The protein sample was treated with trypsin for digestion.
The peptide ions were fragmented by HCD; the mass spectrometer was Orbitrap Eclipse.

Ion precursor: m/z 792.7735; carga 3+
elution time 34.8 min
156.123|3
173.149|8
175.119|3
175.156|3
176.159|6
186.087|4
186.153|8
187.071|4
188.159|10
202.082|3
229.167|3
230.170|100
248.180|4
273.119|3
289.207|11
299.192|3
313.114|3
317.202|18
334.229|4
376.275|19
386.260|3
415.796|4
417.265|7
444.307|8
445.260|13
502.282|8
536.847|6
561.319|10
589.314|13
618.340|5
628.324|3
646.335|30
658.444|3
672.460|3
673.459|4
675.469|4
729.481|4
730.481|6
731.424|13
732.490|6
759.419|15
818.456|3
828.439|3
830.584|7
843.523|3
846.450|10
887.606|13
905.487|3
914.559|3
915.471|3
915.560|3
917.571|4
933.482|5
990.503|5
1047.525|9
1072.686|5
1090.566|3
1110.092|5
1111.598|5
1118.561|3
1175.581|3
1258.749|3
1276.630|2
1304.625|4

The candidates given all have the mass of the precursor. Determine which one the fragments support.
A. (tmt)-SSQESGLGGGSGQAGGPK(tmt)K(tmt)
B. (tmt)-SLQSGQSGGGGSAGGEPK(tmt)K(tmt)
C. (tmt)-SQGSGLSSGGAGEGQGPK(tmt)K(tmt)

C. Matched b and y ions per candidate: 6 for A, 4 for B and 21 for C.

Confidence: high
Ion assignments: 186.087 (internal-QG) | 187.071 (internal-GE) | 202.082 (internal-GSG) | 230.170 (intact tag) | 273.119 (internal-QGS) | 289.207 (a1) | 317.202 (b1) | 376.275 (y1) | 415.796 (y3^2+) | 417.265 (a2) | 444.307 (y4^2+) | 445.260 (b2) | 502.282 (b3) | 536.847 (y6^2+) | 561.319 (a4) | 589.314 (b4) | 618.340 (a5) | 628.324 (b5-H2O) | 646.335 (b5) | 731.424 (a6) | 759.419 (b6) | 818.456 (a7) | 828.439 (b7-H2O) | 830.584 (y3) | 846.450 (b7) | 887.606 (y4) | 905.487 (a8) | 915.471 (b8-H2O) | 933.482 (b8) | 990.503 (b9) | 1047.525 (b10) | 1072.686 (y6) | 1090.566 (a11) | 1118.561 (b11) | 1175.581 (b12) | 1258.749 (y8) | 1276.630 (a13) | 1304.625 (b13)